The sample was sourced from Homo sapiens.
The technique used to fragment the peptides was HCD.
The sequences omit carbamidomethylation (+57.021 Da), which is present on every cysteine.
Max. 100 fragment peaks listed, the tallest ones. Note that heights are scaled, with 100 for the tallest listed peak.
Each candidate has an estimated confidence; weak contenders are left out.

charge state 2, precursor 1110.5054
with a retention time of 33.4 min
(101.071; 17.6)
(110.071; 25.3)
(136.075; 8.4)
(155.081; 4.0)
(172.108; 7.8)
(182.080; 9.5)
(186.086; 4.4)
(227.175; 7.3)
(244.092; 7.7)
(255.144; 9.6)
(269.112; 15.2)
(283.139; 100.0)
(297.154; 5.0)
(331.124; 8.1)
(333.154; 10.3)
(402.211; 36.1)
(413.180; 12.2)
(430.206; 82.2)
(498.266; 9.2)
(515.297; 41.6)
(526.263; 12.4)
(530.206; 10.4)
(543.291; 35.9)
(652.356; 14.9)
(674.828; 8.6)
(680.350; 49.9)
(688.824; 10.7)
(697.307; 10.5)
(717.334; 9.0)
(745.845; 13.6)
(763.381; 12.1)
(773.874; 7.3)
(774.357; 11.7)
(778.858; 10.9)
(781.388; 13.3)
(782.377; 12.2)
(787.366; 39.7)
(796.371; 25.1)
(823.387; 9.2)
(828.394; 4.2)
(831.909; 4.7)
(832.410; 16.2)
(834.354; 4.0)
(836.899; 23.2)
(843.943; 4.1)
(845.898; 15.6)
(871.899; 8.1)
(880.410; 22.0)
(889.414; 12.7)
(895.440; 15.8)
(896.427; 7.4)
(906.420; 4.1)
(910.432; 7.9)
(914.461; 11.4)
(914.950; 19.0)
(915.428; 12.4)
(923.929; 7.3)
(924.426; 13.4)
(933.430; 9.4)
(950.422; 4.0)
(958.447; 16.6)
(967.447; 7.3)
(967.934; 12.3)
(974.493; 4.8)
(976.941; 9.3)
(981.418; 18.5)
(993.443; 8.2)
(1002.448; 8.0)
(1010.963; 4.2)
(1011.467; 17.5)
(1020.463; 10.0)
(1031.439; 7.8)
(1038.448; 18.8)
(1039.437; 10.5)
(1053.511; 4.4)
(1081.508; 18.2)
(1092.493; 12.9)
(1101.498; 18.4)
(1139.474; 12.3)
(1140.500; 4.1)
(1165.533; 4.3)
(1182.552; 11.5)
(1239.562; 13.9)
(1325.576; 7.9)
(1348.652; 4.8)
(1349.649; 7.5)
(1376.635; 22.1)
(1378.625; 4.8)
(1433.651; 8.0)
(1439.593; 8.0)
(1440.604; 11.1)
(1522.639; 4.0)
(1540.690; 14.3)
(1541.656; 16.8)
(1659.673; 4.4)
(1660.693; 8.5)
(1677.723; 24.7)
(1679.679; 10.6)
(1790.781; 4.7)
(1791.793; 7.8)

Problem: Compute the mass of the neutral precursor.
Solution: The m/z less the proton mass (1.00728), all multiplied by 2, is 2218.996 Da.

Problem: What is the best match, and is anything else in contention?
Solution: PGQFIHTNWTGHGGTVSSSSY (confidence 0.99)

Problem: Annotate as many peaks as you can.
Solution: imm Q (101.071) | imm H (110.071) | imm Y (136.075) | b2 (155.081) | y1 (182.080) | internal-GQ (186.086) | a3 (255.144) | y2 (269.112) | b3 (283.139) | internal-GQF (333.154) | a4 (402.211) | b4-NH3 (413.180) | b4 (430.206) | a5 (515.297) | b5-NH3 (526.263) | y5 (530.206) | b5 (543.291) | a6 (652.356) | b6 (680.350) | b12++ (688.824) | b13++ (717.334) | b14++ (745.845) | b7-H2O (763.381) | b7 (781.388) | b15-H2O++ (787.366) | b15++ (796.371) | b16-H2O++ (836.899) | b16++ (845.898) | b17-H2O++ (880.410) | b17++ (889.414) | b8 (895.440) | b18-H2O++ (923.929) | b18-NH3++ (924.426) | b19-H2O++ (967.447) | b19-NH3++ (967.934) | y10 (981.418) | b20-H2O++ (1010.963) | b20-NH3++ (1011.467) | y11 (1038.448) | b9 (1081.508) | p-H2O++ (1101.498) | y12 (1139.474) | b10-NH3 (1165.533) | b10 (1182.552) | b11 (1239.562) | y13 (1325.576) | a12 (1348.652) | a12 M+1 (1349.649) | b12 (1376.635) | b13 (1433.651) | y14 (1439.593) | y14 M+1 (1440.604) | y15-H2O (1522.639) | y15 (1540.690) | y16-H2O (1659.673) | y16-NH3 (1660.693) | y16 (1677.723) | y17 (1790.781) | y17 M+1 (1791.793)